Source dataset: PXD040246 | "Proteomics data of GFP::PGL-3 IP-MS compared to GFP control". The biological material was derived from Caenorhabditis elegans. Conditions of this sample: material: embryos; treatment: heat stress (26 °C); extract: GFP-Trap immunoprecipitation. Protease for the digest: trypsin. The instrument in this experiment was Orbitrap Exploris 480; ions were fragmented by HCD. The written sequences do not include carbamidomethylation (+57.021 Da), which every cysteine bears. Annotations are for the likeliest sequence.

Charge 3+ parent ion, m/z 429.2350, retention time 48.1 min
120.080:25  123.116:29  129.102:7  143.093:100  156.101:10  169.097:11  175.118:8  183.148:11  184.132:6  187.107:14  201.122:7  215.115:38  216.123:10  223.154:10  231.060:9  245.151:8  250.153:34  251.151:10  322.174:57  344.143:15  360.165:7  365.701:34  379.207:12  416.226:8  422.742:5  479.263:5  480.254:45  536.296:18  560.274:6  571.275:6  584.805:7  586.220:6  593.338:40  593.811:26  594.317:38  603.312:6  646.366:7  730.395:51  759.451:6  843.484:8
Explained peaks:
Imm-F	120.080
y1+	175.118
a2+	187.107
y2-NH3+	215.115
int. LH-CO	223.154
int. DD	231.060
int. LH	251.151
int. DDL	344.143
y6++	365.701
y3+	379.207
y4+	480.254
y9++	536.296
y10-H2O++	584.805
y5+	593.338
y10++	593.811
y10++ iso1	594.317
y6+	730.395
y7+	843.484
Best match: VDDLLHITFGR
Conf.: firm, 99%
Close rivals: none
Molecular formula: C58H92N16O17; Monoisotopic mass: 1284.6826 Da; Matched intensity: 54%; Cleavages seen: 8 of 10; Protein match: Cell division control protein 45 homolog (evl-18, Q7JMR0); Location: 266-276; Taxon: Caenorhabditis elegans; Precursor neutral mass: 1284.683 Da; Order taken from the database: D3-L4, F9-G10